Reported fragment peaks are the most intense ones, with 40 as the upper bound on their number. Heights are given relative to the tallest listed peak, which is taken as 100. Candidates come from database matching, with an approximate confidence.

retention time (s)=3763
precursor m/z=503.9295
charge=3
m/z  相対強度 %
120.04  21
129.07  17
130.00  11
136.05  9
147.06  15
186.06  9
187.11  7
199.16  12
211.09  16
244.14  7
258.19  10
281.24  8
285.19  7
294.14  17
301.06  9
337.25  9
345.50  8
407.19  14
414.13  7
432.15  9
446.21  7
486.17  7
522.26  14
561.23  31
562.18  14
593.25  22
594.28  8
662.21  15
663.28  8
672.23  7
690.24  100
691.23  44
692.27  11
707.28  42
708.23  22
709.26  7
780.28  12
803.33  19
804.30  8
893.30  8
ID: [Carbamidomethyl]-ARFEELNADLFK
Conf.: 55%
Close rivals: ARFE[Carbamidomethyl]ELNADLFK, probability 20%; another sequence or form, probability 25%
Too few site-determining ions to place the modification firmly.
Identified fragments (best match): 120.04: immonium F | 129.07: b1 or y1-H2O | 147.06: y1 | 281.24: b4^2 | 285.19: b2 | 294.14: y2 | 407.19: y3 | 414.13: b3-H2O | 432.15: b3 | 522.26: y4 | 561.23: b4 | 562.18: b4 M+1 | 593.25: y5 | 594.28: y5 M+1 | 672.23: b5-H2O | 690.24: b5 | 691.23: b5 M+1 | 707.28: y6 | 708.23: y6 M+1 | 803.33: b6 | 804.30: b6 M+1

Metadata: Sample origin: Exaiptasia diaphana. The sample: material: host tissue fraction (symbionts removed). The protein sample was treated with trypsin for digestion. Run on Orbitrap Fusion Lumos, fragmented with HCD. Fragment masses are of low resolution, good to about 0.5 m/z.